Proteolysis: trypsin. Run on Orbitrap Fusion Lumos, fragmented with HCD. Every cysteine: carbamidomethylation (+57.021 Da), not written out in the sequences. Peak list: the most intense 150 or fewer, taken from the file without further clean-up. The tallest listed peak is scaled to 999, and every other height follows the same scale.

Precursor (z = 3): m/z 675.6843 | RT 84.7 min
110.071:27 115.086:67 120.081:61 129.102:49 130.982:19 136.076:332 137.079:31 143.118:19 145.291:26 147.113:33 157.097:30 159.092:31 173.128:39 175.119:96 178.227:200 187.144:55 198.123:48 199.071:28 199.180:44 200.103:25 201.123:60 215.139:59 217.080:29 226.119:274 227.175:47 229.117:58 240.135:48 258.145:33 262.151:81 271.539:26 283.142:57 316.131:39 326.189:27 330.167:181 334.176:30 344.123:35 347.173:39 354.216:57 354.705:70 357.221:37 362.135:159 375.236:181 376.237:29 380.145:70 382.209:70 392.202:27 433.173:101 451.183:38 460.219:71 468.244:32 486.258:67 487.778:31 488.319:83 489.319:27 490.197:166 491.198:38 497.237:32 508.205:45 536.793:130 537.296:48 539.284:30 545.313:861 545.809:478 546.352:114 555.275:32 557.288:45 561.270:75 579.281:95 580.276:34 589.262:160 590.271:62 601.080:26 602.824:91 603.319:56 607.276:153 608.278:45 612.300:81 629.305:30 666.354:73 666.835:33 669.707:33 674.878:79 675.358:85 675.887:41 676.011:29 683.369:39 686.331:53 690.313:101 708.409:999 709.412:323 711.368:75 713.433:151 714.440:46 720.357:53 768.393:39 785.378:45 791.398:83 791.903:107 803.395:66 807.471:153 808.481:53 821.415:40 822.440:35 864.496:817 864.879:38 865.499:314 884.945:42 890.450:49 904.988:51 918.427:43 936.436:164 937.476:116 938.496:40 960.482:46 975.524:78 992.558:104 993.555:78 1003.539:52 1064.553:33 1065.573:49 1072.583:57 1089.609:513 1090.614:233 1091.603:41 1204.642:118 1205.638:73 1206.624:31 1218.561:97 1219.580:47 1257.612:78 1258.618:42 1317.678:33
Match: ESYAGVTLDPQGVYGIISR
Reliability: 0.99
Modified residues: none; Elemental formula: C90H141N23O30; Theoretical neutral mass: 2024.0215 Da; Precursor error: +4.7 ppm; Intensity explained: 70%; Order not shown by the fragments: E1-S2, T7-L8, Y14-G15
Ion assignments: 175.119 y1, 262.151 y2, 375.236 y3, 488.319 y4, 708.409 y6, 354.705 y6++, 807.471 y7, 864.496 y8, 992.558 y9, 1089.609 y10, 545.313 y10++, 1204.642 y11, 602.824 y11++, 904.988 y17++, 217.080 b2, 380.145 b3, 451.183 b4, 508.205 b5, 607.276 b6, 821.415 b8, 936.436 b9, 1218.561 b12, 357.221 y3-H2O, 975.524 y9-NH3, 487.778 y9-H2O++, 1072.583 y10-NH3, 536.793 y10-NH3++, 199.071 b2-H2O, 362.135 b3-H2O, 433.173 b4-H2O, 490.197 b5-H2O, 589.262 b6-H2O, 690.313 b7-H2O, 803.395 b8-H2O, 918.427 b9-H2O, 579.281 a6, 129.102 int GV-CO, 157.097 int GV, 173.128 int VT-CO, 187.144 int TL-CO, 198.123 int PQ-CO, 199.180 int II-CO, 201.123 int VT, 215.139 int TL, 226.119 int PQ, 227.175 int II, 229.117 int LD, 240.135 int GVT-H2O, 258.145 int GVT, 283.142 int PQG, 330.167 int TLD, 334.176 int YGI, 382.209 int PQGV, 136.076 Imm-Y, 137.079 Imm-Y iso1, 376.237 y3 iso1, 489.319 y4 iso1, 491.198 b5-H2O iso1, 537.296 y10-NH3++ iso1, 590.271 b6-H2O iso1, 608.278 b6 iso1, 709.412 y6 iso1, 808.481 y7 iso1, 865.499 y8 iso1, 993.555 y9 iso1, 1090.614 y10 iso1, 1205.638 y11 iso1